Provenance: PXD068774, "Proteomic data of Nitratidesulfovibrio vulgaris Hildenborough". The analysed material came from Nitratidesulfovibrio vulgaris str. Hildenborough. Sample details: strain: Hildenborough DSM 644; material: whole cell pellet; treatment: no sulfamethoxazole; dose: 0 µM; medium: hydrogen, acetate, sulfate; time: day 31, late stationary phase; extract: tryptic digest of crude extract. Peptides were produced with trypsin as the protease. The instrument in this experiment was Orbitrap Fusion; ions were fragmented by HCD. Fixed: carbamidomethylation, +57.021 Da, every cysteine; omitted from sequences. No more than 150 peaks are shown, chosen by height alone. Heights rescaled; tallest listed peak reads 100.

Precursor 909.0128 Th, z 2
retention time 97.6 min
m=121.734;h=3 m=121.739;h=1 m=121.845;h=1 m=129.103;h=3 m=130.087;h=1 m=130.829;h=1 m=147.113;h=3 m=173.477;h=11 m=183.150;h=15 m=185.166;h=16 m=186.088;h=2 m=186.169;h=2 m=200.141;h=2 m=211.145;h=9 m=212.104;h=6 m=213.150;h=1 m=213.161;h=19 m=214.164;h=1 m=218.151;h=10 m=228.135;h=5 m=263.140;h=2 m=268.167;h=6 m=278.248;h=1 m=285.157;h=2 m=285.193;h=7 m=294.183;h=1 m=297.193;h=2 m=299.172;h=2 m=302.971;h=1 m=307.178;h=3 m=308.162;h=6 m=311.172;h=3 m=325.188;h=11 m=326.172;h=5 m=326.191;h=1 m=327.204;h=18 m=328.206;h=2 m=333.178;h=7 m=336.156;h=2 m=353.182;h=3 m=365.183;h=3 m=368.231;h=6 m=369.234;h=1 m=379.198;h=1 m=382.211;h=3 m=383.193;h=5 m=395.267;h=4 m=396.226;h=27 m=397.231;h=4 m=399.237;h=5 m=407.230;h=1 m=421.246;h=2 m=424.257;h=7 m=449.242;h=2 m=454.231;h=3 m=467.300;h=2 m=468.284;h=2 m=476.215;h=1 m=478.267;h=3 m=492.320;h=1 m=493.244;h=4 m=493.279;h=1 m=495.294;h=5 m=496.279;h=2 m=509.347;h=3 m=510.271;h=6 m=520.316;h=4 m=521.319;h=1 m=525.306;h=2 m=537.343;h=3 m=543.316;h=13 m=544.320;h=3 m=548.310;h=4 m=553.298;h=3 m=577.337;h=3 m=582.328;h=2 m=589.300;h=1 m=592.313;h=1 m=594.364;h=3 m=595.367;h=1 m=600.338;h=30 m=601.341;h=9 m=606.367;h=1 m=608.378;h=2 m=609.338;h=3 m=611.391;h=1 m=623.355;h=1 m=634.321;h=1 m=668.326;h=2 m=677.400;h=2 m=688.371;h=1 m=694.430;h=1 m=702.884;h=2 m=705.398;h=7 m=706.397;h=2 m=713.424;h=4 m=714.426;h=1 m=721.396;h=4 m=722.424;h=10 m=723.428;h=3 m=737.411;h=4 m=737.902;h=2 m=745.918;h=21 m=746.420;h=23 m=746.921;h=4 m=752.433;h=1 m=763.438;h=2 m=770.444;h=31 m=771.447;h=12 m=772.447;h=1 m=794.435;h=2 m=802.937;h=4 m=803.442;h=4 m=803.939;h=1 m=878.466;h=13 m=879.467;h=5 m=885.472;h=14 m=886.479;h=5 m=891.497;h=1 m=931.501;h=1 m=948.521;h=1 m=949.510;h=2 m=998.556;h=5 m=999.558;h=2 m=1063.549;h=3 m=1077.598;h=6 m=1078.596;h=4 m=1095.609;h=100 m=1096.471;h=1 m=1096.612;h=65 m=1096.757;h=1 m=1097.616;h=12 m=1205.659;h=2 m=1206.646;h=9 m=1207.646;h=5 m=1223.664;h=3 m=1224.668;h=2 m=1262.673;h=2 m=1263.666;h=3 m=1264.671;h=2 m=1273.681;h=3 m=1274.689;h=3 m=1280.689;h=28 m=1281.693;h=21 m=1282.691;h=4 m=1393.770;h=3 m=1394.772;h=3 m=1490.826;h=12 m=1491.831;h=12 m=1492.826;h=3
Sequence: VLNPLGQPIDGLGPLDAK, probability 99%
Calculated monoisotopic mass: 1816.0094 Da
Error: +0.9 ppm
Backbone bonds with an ion: 15 of 17
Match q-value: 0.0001
Protein: ATP synthase subunit alpha (atpA, Q72E02)
Protein positions: 107-124
Organism: Nitratidesulfovibrio vulgaris
Order not shown by the fragments: V1-L2, P14-L15
Explained peaks:
129.10 y1-H2O
130.09 y1-NH3
147.11 y1
183.15 int PL-CO
185.17 a2
186.09 int GQ
186.17 a2 13C
200.14 y2-H2O
211.15 int PL
212.10 int NP
213.16 b2
214.16 b2 13C
218.15 y2
228.14 int LN
268.17 int PLG
299.17 int LGQ
325.19 int LNP
326.17 int PID
326.19 int LNP 13C
327.20 b3
328.21 b3 13C
333.18 y3
382.21 int NPLG
383.19 int PIDG
396.23 int PLGQ
397.23 int PLGQ 13C
407.23 b4-NH3
424.26 b4
454.23 int QPID
493.28 int PLGQP
496.28 int PIDGL
509.35 a5
520.32 b5-NH3
521.32 b5-NH3 13C
525.31 y5-H2O
537.34 b5
543.32 y5
544.32 y5 13C
548.31 y11++
553.30 int PIDGLG
577.34 b6-NH3
582.33 y6-H2O
594.36 b6
595.37 b6 13C
600.34 y6
601.34 y6 13C
606.37 int PLGQPI
694.43 a7
705.40 b7-NH3
706.40 b7-NH3 13C
713.42 y7
714.43 y7 13C
722.42 b7
723.43 b7 13C
737.41 y15-NH3++
745.92 y15++
746.42 y15++ 13C
746.92 y15++ 13C2
752.43 y8-H2O
770.44 y8
771.45 y8 13C
772.45 y8 13C2
802.94 y16++
803.44 y16++ 13C
803.94 y16++ 13C2
885.47 y9
886.48 y9 13C
998.56 y10
999.56 y10 13C
1077.60 y11-H2O
1078.60 y11-H2O 13C
1095.61 y11
1096.61 y11 13C
1097.62 y11 13C2
1205.66 y12-H2O
1206.65 y12-NH3
1207.65 y12-NH3 13C
1223.66 y12
1224.67 y12 13C
1262.67 y13-H2O
1263.67 y13-NH3
1264.67 y13-NH3 13C
1280.69 y13
1281.69 y13 13C
1282.69 y13 13C2
1393.77 y14
1394.77 y14 13C
1490.83 y15
1491.83 y15 13C
1492.83 y15 13C2